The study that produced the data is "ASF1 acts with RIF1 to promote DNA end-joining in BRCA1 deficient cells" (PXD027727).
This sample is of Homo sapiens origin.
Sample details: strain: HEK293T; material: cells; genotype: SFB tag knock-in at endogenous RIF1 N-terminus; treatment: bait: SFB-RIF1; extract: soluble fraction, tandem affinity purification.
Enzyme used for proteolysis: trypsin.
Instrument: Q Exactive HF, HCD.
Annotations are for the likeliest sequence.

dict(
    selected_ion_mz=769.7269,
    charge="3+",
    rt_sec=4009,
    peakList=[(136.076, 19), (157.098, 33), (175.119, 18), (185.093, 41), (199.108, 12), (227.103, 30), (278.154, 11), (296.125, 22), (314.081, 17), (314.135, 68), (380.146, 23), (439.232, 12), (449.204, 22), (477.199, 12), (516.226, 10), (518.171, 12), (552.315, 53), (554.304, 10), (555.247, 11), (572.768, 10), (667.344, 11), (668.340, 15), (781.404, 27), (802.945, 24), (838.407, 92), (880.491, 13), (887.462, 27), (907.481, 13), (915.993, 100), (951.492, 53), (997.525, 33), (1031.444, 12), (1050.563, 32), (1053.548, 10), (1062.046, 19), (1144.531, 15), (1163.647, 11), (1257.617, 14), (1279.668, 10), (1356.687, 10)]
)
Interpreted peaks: [(175.119, "y1"), (439.232, "y3"), (552.315, "y4"), (667.344, "y5"), (838.407, "y7"), (951.492, "y8"), (1050.563, "y9"), (1163.647, "y10"), (802.945, "y14²⁺"), (915.993, "y16²⁺"), (997.525, "y17²⁺"), (1062.046, "y18²⁺"), (185.093, "b2"), (314.135, "b3"), (477.199, "b4"), (1031.444, "b9"), (516.226, "b9²⁺"), (1144.531, "b10"), (572.768, "b10²⁺"), (1257.617, "b11"), (1356.687, "b12"), (907.481, "y16-NH3²⁺"), (296.125, "b3-H2O"), (157.098, "a2"), (449.204, "a4"), (199.108, "internal-PE-CO"), (227.103, "internal-PE"), (668.340, "internal-PEGRDI"), (136.076, "imm Y")]
Proposed peptide: SPEYPEGRDIIVIGNDITYR 99%
PTMs: none; Molecular formula: C102H159N27O34; Monoisotopic mass: 2306.1543 Da; Precursor mass error: +2.0 ppm; Matched intensity: 83%; Bonds covered: 13 of 19; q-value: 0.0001; Protein: Acetyl-CoA carboxylase 1 (ACACA, Q13085)